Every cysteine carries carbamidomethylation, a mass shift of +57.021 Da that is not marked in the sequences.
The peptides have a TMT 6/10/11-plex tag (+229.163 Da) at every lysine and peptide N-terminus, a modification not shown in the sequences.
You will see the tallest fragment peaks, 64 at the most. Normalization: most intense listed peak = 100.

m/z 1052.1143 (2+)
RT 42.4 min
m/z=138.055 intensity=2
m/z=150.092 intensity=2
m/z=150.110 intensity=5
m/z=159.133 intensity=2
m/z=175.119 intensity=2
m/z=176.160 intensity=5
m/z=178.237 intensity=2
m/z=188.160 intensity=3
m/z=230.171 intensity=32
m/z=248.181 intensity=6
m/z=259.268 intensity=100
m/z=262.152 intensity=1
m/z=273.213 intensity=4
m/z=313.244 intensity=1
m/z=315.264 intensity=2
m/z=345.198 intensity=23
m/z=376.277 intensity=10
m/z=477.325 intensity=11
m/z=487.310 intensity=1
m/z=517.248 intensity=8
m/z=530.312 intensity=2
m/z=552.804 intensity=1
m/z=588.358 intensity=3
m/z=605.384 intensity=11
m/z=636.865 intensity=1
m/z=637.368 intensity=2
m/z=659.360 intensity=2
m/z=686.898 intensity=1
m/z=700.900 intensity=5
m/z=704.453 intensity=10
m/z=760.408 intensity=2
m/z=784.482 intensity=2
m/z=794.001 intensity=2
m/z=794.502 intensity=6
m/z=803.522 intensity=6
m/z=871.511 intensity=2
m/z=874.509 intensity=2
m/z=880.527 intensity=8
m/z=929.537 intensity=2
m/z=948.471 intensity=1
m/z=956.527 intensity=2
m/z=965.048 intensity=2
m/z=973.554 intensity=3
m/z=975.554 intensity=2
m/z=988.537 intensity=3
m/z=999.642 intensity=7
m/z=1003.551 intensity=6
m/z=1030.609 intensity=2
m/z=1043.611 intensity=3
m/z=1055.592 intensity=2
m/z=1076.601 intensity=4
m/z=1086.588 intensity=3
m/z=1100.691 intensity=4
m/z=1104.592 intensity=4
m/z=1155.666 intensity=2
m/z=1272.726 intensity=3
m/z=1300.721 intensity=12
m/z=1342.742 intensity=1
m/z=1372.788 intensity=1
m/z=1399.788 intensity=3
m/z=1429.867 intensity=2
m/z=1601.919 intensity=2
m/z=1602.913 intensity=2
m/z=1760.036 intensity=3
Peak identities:
230.171 → intact tag
345.198 → b1
376.277 → y1
477.325 → y2
517.248 → b3
530.312 → internal GDK
552.804 → b6^2
588.358 → y3-NH3
605.384 → y3
659.360 → internal GDKE
704.453 → y4
794.001 → y10^2
803.522 → y5
871.511 → y12-NH3^2
874.509 → b4
975.554 → a5
999.642 → y7
1003.551 → b5
1043.611 → parent-NH3^2
1076.601 → a6
1086.588 → b6-H2O
1100.691 → y8
1104.592 → b6
1272.726 → a8
1300.721 → b8
1399.788 → b9
Best hit: N(+0.98)GDKETPVVVQTK, high
Intensity explained: 48%
Bond coverage: 10 of 12
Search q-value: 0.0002
Protein: Stage III sporulation protein AG (spoIIIAG, P49784)
Protein positions: 168-180

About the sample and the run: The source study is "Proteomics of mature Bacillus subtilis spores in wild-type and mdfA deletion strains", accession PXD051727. Sample: Bacillus subtilis PY79. Conditions of this sample: strain: PY79; material: mature spores; extract: high pH reversed-phase peptide fraction; fraction: 3. The enzyme used for digestion was trypsin. Acquired on Orbitrap Fusion.